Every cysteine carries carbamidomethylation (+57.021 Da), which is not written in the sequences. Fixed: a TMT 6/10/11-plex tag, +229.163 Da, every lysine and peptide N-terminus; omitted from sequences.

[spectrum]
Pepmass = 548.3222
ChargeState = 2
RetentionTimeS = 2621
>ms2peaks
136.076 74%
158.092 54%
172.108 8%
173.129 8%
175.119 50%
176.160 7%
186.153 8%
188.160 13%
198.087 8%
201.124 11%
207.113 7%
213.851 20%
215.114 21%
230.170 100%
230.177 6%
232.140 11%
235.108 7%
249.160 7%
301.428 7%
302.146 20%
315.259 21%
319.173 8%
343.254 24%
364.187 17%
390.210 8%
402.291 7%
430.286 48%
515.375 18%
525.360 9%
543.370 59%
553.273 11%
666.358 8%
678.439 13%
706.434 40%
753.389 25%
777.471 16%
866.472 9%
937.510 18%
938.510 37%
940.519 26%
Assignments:
mz,ion
175.119,y(1)
232.140,y(2)
319.173,y(3)
390.210,y(4)
553.273,y(5)
666.358,y(6)
753.389,y(7)
343.254,b(1)
430.286,b(2)
543.370,b(3)
706.434,b(4)
777.471,b(5)
158.092,y(1)-NH3
215.114,y(2)-NH3
302.146,y(3)-NH3
525.360,b(3)-H2O
315.259,a(1)
402.291,a(2)
515.375,a(3)
678.439,a(4)
173.129,internal SL-CO
201.124,internal SL
207.113,internal YA-CO
235.108,internal YA
364.187,internal SLY
136.076,Y immonium
230.170,intact tag
Candidate: LSLYASGR (prob. 99%)
Modified residues: only the fixed ones
Elemental formula: C46[13C]4H83N12[15N]O14
Explained intensity: 80%
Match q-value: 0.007
Order not fixed by the main ion series: none

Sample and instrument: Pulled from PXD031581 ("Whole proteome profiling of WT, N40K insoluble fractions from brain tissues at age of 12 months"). The biological source of the sample is Mus musculus. Sample conditions: run type: fraction series; material: hippocampus; time: 12 months of age; extract: RIPA-insoluble fraction (8 M urea, 2% SDS); tmt mix: wild type and N40K transgenic; fraction: 25. Peptides were generated by digestion with trypsin. Instrument: Q Exactive HF (fragmentation by HCD).